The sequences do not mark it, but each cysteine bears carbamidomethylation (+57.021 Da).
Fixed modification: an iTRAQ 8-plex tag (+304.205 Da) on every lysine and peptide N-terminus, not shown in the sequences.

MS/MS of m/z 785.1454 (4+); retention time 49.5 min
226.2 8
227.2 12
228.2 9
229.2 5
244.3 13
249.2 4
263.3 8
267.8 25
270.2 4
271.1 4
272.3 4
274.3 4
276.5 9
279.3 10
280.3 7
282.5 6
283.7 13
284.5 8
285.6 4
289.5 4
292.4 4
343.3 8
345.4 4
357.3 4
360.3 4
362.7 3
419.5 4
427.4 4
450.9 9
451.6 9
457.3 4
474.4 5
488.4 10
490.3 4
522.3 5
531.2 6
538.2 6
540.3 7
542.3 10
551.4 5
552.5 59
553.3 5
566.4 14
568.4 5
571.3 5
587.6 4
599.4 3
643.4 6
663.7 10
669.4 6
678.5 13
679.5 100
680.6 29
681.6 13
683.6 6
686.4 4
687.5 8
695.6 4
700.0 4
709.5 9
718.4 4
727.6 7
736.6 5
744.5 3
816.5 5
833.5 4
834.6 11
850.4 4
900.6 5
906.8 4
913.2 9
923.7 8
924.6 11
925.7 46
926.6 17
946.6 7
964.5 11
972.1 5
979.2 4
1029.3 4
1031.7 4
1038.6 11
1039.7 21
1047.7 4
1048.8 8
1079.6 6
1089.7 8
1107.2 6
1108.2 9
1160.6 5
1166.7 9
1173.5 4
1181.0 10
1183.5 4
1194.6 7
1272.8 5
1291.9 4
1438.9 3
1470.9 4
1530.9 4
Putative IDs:
1. NM(+15.99)IPFDQM(+15.99)TIDDLNEVFPETK (prob. 0.98)
Molecular formula: C124[13C]14H217N31[15N]2O45S2; Calculated monoisotopic mass: 3136.5558 Da; Cleavages seen: 10 of 20; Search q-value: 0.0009; Protein match: ATP synthase peripheral stalk subunit d, mitochondrial (Atp5pd, P31399); Neutral mass: 3136.552 Da; Stretches of unproven order: N1-M2, P4-F5, T9-V16, P18-E19
What each peak is: y1²⁺ 226.2, y1 451.6, y2 552.5, y2 iso1 553.3, b2 566.4, b3 679.5, b3 iso1 680.6, y13²⁺ 913.2, y5 925.7, y5 iso1 926.6, b6 1038.6, b15-H2O²⁺ 1048.8, b16²⁺ 1107.2, y16²⁺ 1108.2, b7 1166.7, b17²⁺ 1181.0

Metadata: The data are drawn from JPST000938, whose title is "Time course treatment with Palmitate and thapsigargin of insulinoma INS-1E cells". Origin (species): Rattus rattus. The sample: material: INS-1E insulinoma cells; strain: INS-1E. Protein cleavage by trypsin. Instrument used: LTQ Orbitrap Velos. Fragmentation used: CID. Fragments were measured at unit resolution, so match them within 0.5 m/z.